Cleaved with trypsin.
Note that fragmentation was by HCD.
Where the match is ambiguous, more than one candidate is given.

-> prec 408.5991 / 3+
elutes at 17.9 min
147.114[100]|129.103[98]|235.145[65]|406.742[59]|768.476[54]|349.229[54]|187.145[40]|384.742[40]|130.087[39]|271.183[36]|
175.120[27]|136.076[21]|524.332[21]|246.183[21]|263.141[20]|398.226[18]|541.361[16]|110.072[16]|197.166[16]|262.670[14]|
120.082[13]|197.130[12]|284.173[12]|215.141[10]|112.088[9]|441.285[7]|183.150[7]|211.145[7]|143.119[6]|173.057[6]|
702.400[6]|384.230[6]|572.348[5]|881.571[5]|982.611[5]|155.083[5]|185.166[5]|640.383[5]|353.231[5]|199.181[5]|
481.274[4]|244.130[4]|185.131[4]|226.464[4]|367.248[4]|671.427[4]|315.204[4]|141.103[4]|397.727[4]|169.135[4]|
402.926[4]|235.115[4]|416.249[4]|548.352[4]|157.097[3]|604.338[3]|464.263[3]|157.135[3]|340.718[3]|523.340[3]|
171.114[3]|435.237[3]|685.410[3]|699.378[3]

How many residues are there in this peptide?
It contains 11 residues.

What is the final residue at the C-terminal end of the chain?
Lysine, symbol K.

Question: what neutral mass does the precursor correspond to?
1222.775 Da, from (m/z − 1.00728) × 3.

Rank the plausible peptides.
KITLPVRPATK (almost certain)

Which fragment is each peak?
147.114	y(1)
416.249	y(4)
572.348	y(5)
671.427	y(6)
768.476	y(7)
384.742	y(7)++
881.571	y(8)
441.285	y(8)++
982.611	y(9)
548.352	y(10)++
129.103	y(1)-H2O
130.087	y(1)-NH3
402.926	parent-NH3+++
353.231	int PVR
112.088	immonium R-NH3

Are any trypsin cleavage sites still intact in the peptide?
The chain stayed uncut after K1, which makes 1.